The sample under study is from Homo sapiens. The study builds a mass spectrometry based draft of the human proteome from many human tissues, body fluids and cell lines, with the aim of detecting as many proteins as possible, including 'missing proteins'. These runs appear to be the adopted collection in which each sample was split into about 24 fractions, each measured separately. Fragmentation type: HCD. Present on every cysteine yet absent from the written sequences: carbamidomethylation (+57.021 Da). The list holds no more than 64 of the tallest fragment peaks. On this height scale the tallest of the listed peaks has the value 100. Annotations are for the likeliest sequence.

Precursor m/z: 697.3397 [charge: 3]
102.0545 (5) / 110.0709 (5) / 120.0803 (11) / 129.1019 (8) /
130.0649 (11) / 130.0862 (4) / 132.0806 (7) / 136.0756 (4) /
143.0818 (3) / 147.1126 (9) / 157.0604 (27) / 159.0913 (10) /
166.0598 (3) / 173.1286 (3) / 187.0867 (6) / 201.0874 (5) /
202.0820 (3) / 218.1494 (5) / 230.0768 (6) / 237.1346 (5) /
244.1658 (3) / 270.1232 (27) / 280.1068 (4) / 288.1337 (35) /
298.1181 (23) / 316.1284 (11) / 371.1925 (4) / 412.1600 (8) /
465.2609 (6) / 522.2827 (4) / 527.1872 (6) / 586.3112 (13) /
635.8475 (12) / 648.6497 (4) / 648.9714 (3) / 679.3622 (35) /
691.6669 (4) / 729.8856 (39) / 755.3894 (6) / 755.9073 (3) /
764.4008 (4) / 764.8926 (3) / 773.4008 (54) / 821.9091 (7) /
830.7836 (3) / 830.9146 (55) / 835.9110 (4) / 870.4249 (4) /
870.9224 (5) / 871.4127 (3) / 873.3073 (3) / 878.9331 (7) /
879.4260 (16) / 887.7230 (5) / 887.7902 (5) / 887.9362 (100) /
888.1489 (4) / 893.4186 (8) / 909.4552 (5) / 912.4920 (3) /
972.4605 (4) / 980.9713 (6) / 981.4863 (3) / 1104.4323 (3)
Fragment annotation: 465.26 -> y8(2+), 522.28 -> y9(2+) +N, 586.31 -> y10(2+) +Q, 635.85 -> y11(2+) +V, 679.36 -> y12(2+) +S, 729.89 -> y13(2+) +T, 773.40 -> y14(2+) +S, 830.91 -> y15(2+) +D, 887.94 -> y16(2+) +N, 980.97 -> y17(2+) +W, 316.13 -> b2 +EW, 912.49 -> y8-NH3, 764.40 -> y14-H2O(2+), 764.89 -> y14-NH3(2+), 821.91 -> y15-H2O(2+), 878.93 -> y16-H2O(2+), 879.43 -> y16-NH3(2+), 972.46 -> y17-NH3(2+), 298.12 -> b2-H2O, 412.16 -> b3-H2O, 527.19 -> b4-H2O, 102.05 -> a1, 288.13 -> a2, 201.09 -> int EA, 202.08 -> int ND-CO, 230.08 -> int ND, 159.09 -> Imm-W
Candidates, best first:
* EWNDSTSVQNPTRLREAS (0.90)
Modified residues: none
Elemental formula: C86H136N28O33
Calculated mass: 2088.9825 Da
Precursor error: +7.1 ppm
Intensity explained: 68%
Cleavages seen: 10 of 17
Source protein: Deoxynucleoside triphosphate triphosphohydrolase SAMHD1 (SAMHD1, Q9Y3Z3)
Residues: 597-614
Observed mass: 2088.997 Da
Stretches of unproven order: P11-S18